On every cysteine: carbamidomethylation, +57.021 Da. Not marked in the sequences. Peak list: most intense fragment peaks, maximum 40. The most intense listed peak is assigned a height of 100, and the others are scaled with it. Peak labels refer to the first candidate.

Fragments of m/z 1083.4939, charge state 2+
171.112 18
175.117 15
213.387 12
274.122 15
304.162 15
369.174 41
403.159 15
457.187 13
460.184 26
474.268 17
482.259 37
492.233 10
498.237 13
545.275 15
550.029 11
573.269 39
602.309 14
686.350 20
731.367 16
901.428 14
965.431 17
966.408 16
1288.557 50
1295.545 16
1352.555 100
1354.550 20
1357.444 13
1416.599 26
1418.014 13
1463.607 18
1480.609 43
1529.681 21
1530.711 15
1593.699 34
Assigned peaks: 175.117 = y1; 304.162 = y2; 474.268 = y4; 731.367 = y6; 965.431 = y8; 1295.545 = y11; 1352.555 = y12; 1480.609 = y13; 1593.699 = y14; 171.112 = b2; 460.184 = b4; 573.269 = b5; 686.350 = b6; 1288.557 = b12; 901.428 = y8-CH4SO; 1463.607 = y13-NH3; 545.275 = a5; 274.122 = internal-CI
Best hit: AVECIIQGSNESM[+15.9949]EQGLER
ID confidence: confident
Molecular formula: C86H144N26O35S2 | Precursor mass error: +0.2 ppm | Matched intensity: 63% | Cleavages seen: 12 of 18 | Protein match: Enoyl-CoA hydratase (BATR1942_02825, A0ABN3ZBH4) | Protein positions: 211-229 | Species: Bacillus atrophaeus

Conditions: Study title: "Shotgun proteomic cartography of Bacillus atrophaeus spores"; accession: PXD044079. The biological material was derived from Bacillus atrophaeus ATCC 9372. Recorded for this sample: strain: ATCC 9372; material: spores; extract: SDS-PAGE single band, trypsin digest. The digest was prepared with trypsin. Measured on Q Exactive HF.